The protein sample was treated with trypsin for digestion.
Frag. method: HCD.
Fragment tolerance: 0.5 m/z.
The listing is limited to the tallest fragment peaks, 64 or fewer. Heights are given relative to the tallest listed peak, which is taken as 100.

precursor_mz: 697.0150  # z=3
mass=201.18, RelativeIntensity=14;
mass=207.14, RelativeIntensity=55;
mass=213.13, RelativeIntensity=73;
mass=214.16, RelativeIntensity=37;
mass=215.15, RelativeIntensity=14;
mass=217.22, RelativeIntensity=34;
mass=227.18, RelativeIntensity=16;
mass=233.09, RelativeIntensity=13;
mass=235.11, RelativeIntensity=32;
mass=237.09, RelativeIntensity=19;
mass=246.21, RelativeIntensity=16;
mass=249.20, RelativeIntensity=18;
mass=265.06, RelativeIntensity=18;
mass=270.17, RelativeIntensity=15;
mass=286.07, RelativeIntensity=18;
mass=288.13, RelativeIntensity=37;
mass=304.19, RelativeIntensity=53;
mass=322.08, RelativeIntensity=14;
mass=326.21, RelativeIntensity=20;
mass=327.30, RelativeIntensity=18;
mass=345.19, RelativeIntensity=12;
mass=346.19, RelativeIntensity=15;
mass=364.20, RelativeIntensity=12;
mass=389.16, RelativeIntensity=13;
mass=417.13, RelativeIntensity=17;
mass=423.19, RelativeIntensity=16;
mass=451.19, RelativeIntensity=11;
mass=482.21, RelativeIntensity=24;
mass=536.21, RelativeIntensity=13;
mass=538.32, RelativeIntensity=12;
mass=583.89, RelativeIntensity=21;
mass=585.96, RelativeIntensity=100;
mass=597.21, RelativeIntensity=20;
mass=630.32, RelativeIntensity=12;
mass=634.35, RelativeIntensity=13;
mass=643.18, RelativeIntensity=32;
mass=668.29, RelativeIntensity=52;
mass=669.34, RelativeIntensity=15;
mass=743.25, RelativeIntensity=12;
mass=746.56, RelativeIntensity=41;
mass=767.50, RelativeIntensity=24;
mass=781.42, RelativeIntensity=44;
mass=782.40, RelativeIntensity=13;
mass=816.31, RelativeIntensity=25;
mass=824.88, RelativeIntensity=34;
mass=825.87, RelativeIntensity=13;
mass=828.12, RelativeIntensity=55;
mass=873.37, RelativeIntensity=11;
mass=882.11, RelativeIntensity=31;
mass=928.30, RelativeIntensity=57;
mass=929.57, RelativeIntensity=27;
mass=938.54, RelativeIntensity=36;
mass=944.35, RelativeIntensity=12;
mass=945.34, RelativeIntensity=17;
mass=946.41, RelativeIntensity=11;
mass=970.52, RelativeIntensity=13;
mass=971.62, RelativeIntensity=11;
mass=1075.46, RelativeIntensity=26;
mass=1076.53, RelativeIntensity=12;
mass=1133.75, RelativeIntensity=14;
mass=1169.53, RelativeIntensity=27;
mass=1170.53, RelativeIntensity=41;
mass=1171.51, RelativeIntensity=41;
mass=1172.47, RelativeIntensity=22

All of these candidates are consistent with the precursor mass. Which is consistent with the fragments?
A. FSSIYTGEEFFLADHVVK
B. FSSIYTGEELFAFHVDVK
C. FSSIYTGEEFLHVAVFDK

Answer: A
Matched fragment ions of the b and y series: 15 for A, 11 for B and 8 for C.

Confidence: 99%
Interpreted peaks: 246.21 -> y2, 345.19 -> y3, 482.21 -> y4, 597.21 -> y5, 668.29 -> y6, 781.42 -> y7, 1075.46 -> y9, 538.32 -> y9++, 746.56 -> y13++, 828.12 -> y14++, 235.11 -> b2, 322.08 -> b3, 873.37 -> b15++, 417.13 -> b4-H2O, 207.14 -> a2, 928.30 -> y8 or y16++, 669.34 -> y6 13C, 782.40 -> y7 13C, 1076.53 -> y9 13C